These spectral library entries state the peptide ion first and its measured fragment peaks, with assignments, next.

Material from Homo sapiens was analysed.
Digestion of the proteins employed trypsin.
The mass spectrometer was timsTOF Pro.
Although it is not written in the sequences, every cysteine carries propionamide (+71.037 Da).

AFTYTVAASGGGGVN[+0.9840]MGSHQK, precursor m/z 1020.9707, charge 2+
> 302.15;14 <b3-H2O>
> 320.16;27 <b3>
> 430.19;11
> 439.20;10
> 447.23;10
> 455.23;11
> 491.24;11
> 499.26;13 <y4>
> 502.27;14
> 537.27;10
> 548.26;13
> 556.30;11
> 566.25;26 <b5-H2O>
> 567.28;14
> 573.30;11
> 584.28;12 <b5>
> 594.29;10
> 620.31;27
> 637.30;25
> 637.33;16
> 644.35;14
> 645.79;14
> 647.32;41
> 649.33;13
> 655.34;12 <a6>
> 660.34;24
> 665.33;30 <b6-H2O>
> 666.32;13
> 683.33;35 <b6>
> 686.34;11
> 687.32;23 <y6>
> 710.36;16
> 718.35;20
> 726.38;19 <a7>
> 729.85;10
> 736.37;26 <b7-H2O>
> 741.30;10
> 754.37;43 <b7>
> 789.39;14
> 802.34;12 <y7>
> 802.36;17
> 808.40;13
> 826.42;23
> 861.89;10
> 903.41;11 <y19-NH3^2>
> 942.36;14
> 1011.96;14 <precursor-H2O^2>
> 1016.47;23
> 1017.46;11
> 1072.48;39 <y11>
> 1129.49;18
> 1129.51;31 <y12>
> 1131.50;29
> 1216.54;100 <y13>
> 1287.57;69 <y14>
> 1341.60;11 <y15-NH3>
> 1358.61;41 <y15>
> 1359.60;43 <y15+i>
> 1359.64;14
> 1457.66;11
> 1457.69;11 <y16>
> 1458.68;17
> 1558.71;10 <y17>
> 1559.72;15 <y17+i>
Conf.: 98%

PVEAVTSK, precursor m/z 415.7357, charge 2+
> 229.12;9
> 234.15;5 <y2>
> 254.15;6
> 270.14;5
> 300.15;13 <internal VEA>
> 305.19;10
> 314.17;3
> 314.18;4
> 324.10;4
> 326.17;7 <b3>
> 333.19;11
> 335.19;33 <y3>
> 342.11;8
> 347.19;4
> 365.18;4
> 375.24;4
> 383.20;8
> 384.21;5
> 397.21;17 <b4>
> 399.22;4 <internal VEAV>
> 401.21;11 <internal EAVT>
> 403.20;5
> 407.20;11
> 418.27;10
> 434.26;9 <y4>
> 438.25;4
> 446.28;5
> 447.27;4
> 448.23;4
> 453.23;5
> 455.26;9
> 456.25;5
> 468.28;5 <a5>
> 470.22;14
> 472.29;100
> 474.29;6
> 476.22;10
> 477.24;5
> 487.25;14
> 488.23;4
> 496.28;4 <b5>
> 500.28;5
> 505.30;27 <y5>
> 528.26;4
> 529.33;3
> 583.34;6
> 587.31;15
> 593.31;4
> 598.32;3
> 611.30;6
> 612.30;7
> 616.33;15 <y6-H2O>
> 618.35;3
> 632.36;31
> 634.34;66 <y6>
> 640.28;6
> 644.34;41
> 696.41;4
> 697.38;3
> 699.34;4
> 715.40;4 <y7-H2O>
> 731.43;19
> 733.41;54 <y7>
> 752.37;4
Conf.: 99%